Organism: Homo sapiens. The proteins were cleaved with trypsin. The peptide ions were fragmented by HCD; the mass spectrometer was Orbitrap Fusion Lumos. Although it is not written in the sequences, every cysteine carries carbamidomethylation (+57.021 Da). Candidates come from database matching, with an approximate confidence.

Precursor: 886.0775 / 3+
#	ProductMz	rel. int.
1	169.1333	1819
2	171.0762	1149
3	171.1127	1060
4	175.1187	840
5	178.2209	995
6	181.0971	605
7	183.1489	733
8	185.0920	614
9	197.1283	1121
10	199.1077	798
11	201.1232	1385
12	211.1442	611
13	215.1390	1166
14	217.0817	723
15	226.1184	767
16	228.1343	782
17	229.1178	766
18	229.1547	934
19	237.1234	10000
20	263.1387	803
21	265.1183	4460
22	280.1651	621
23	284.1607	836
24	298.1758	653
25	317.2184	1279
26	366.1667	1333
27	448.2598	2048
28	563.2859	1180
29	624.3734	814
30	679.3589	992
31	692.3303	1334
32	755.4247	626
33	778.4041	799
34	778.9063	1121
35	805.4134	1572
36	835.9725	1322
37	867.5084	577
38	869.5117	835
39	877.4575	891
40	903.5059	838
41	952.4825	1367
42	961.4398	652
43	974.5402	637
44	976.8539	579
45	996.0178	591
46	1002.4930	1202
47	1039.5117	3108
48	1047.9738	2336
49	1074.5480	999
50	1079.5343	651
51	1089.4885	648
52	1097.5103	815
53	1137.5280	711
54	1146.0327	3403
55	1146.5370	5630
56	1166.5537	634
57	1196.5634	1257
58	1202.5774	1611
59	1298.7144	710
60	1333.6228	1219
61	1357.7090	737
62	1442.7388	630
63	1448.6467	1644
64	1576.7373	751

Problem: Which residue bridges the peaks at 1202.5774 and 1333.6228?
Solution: The match is methionine (M): gap 131.0454, residue mass 131.0405.

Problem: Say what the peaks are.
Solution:
| m/z | ion |
|---|---|
| 317.2184 | y3 |
| 448.2598 | y4 |
| 563.2859 | y5 |
| 692.3303 | y6 |
| 805.4134 | y7 |
| 952.4825 | y8 |
| 1039.5117 | y9 |
| 1202.5774 | y10 |
| 1333.6228 | y11 |
| 1448.6467 | y12 |
| 1576.7373 | y13 |
| 1047.9738 | y18 2+ |
| 1097.5103 | y19 2+ |
| 1146.0327 | y20 2+ |
| 1196.5634 | y21 2+ |
| 265.1183 | b2 |
| 366.1667 | b3 |
| 1137.5280 | y20-NH3 2+ |
| 237.1234 | a2 |
| 169.1333 | internal PV-CO |
| 171.1127 | internal GL |
| 181.0971 | internal TP-H2O |
| 197.1283 | internal PV |
| 199.1077 | internal TP |
| 280.1651 | internal TPV-H2O |
| 284.1607 | internal PVS |
| 298.1758 | internal TPV |
| 1146.5370 | y20 2+ isotope |

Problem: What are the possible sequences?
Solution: TYTPVSSTNEKDMYSFLEDMGLK
Certainty: 0.99

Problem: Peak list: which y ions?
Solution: y3, y4, y5, y6, y7, y8, y9, y10, y11, y12, y13, y18, y19, y20 and y21.

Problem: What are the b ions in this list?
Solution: b2 and b3.

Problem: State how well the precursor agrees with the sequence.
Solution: Error in ppm: +0.8 (calculated m/z 886.0768).